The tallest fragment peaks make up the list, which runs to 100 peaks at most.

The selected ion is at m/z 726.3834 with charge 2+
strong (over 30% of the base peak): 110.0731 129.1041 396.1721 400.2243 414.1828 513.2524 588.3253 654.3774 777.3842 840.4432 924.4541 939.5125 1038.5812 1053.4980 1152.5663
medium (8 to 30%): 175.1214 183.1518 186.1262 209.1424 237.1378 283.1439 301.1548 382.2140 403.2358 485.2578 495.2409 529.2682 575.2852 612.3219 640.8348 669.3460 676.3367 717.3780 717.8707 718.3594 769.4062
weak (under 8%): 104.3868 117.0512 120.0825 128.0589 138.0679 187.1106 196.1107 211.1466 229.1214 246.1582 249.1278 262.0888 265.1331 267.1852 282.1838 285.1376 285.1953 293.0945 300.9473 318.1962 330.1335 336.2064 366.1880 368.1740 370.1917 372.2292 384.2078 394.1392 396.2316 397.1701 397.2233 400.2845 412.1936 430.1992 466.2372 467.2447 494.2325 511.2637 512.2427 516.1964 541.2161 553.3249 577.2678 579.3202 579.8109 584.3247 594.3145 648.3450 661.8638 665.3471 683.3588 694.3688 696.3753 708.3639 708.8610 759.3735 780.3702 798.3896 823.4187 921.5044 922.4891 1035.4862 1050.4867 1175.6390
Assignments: 175.1214 is y1, 246.1582 is y2, 553.3249 is y5, 654.3774 is y6, 769.4062 is y7, 840.4432 is y8, 939.5125 is y9, 1038.5812 is y10, 1175.6390 is y11, 588.3253 is y11^2+, 661.8638 is y12^2+, 414.1828 is b3, 513.2524 is b4, 612.3219 is b5, 683.3588 is b6, 798.3896 is b7, 823.4187 is y8-17, 921.5044 is y9-18, 922.4891 is y9-17, 579.3202 is y11-18^2+, 579.8109 is y11-17^2+, 396.1721 is b3-18, 495.2409 is b4-18, 594.3145 is b5-18, 665.3471 is b6-18, 780.3702 is b7-18, 249.1278 is a2, 485.2578 is a4, 584.3247 is a5, 717.3780 is precursor-18^2+, 717.8707 is precursor-17^2+, 209.1424 is int. HV-28, 237.1378 is int. HV, 285.1376 is int. FH, 336.2064 is int. HVV, 384.2078 is int. FHV, 110.0731 is imm(H), 120.0825 is imm(F)
Leading candidate: EFHVVADTGIHAR (0.99)
Calculated monoisotopic mass: 1450.7317 Da

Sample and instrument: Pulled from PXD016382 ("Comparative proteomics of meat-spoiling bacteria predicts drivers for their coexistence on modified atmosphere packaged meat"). Proteins were proteolysed with trypsin. Run on Q Exactive HF-X, fragmented with HCD.